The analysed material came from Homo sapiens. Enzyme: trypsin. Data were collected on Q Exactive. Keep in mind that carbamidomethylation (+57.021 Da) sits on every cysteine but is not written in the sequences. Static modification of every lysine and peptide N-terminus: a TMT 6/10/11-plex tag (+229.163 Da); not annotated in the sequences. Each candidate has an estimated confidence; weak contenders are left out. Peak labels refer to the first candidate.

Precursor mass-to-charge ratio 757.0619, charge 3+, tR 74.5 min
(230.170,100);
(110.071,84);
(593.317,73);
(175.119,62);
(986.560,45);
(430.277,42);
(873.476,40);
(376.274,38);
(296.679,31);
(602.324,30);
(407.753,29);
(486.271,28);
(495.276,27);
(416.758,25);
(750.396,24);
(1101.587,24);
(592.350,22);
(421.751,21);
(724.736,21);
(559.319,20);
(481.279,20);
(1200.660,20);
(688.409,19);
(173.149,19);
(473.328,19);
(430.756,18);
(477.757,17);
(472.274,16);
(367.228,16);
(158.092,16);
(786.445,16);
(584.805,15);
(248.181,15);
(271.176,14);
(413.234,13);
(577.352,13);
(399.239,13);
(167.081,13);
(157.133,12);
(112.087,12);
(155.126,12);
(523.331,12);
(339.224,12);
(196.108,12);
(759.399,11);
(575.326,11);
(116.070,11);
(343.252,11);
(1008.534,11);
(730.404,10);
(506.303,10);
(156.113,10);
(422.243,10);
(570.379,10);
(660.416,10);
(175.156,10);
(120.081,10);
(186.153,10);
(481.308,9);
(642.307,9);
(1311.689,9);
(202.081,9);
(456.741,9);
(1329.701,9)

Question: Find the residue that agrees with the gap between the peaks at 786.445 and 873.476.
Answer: The gap is 87.031, which matches serine (S), residue mass 87.032.

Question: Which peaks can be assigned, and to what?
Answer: 110.071: immonium H | 112.087: immonium R-NH3 | 158.092: y1-NH3 | 175.119: y1 | 202.081: int(SN) | 230.170: intact tag | 271.176: y2-NH3 | 296.679: b3-H3PO4^2 | 367.228: b1 | 421.751: b5-H3PO4^2 | 430.277: y4 | 486.271: b6-H3PO4^2 | 506.303: b2-NH3 | 523.331: b2 | 559.319: y5 | 592.350: b3-H3PO4 | 593.317: b8-H3PO4^2 | 642.307: b8^2 | 750.396: b11-H3PO4^2 | 786.445: y7 | 873.476: y8 | 986.560: y9 | 1101.587: y10 | 1200.660: y11 | 1311.689: y12-H2O | 1329.701: y12

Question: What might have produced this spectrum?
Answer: HRS(+79.97)IHEVDISNLEAALR
How sure: near certain

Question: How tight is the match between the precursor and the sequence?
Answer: Theoretical m/z 757.0599; mass error +2.6 ppm.

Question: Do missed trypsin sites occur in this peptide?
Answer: n = 1; after R2.